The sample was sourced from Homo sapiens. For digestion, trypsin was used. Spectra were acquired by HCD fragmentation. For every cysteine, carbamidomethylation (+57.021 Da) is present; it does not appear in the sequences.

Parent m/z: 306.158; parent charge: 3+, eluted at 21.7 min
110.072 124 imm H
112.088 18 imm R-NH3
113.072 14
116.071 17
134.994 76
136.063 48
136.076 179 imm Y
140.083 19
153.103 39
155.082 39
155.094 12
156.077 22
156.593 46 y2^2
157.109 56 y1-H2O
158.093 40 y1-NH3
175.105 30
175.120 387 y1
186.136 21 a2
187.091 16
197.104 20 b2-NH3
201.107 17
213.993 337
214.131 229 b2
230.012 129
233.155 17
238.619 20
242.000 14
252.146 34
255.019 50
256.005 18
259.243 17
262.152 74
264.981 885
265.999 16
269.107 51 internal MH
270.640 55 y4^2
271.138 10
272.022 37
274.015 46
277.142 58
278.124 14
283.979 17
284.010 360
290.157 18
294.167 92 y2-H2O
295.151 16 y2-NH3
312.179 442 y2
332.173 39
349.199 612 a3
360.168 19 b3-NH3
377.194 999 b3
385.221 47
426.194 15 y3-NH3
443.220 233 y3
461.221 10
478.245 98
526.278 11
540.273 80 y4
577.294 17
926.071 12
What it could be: {"RGYPMHR": "99%"}
PTMs: none
Elemental formula: C39H61N15O9S
Monoisotopic mass: 915.4497 Da
Explained intensity: 58%
Protein's organism: Homo sapiens
Precursor neutral mass: 915.452 Da